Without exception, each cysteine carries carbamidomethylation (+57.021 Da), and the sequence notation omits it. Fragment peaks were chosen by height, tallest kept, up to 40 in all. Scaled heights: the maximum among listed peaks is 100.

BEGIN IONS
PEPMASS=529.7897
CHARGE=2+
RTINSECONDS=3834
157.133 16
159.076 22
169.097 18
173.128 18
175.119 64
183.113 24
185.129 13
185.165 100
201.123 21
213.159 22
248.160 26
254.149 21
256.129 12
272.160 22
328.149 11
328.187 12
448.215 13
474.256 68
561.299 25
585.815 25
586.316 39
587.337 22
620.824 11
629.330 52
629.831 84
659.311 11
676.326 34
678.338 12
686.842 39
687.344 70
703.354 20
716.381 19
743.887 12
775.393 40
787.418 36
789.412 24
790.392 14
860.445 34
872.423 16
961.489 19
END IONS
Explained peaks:
248.16 → y_2 +TK
474.26 → y_4 +PE
587.34 → y_5 +L
716.38 → y_6 +E
787.42 → y_7 +A
159.08 → b_2 +TG
272.16 → b_3 +L
254.15 → b_3-H2O
328.15 → int(PET)
Peptide call: TGLAELPETK
Est. probability: 99%
Mass error: -0.7 ppm
Bonds covered: 6 of 9
Source protein: site-specific DNA-methyltransferase (adenine-specific) (hsdM, Q5LPW6)
Protein positions: 562-571
Apparently also in the isolation window: VTALDISEGR [z=2] - y_1 175.12, b_2 201.12, y_4 448.22, y_5 561.30, y_6 676.33, y_7 789.41, y_8 860.45, y_9 961.49

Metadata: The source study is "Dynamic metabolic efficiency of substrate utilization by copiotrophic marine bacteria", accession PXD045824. Species in the dataset: Alteromonas macleodii and Ruegeria pomeroyi DSS-3. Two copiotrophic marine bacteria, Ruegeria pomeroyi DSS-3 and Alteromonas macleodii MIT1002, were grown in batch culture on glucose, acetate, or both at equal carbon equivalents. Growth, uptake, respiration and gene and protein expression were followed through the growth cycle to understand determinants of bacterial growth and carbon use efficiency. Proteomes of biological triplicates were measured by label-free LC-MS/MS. The sample: strain: DSS-3; material: cells; medium: acetate. Proteins were subjected to digestion with trypsin. The instrument used was Orbitrap Fusion.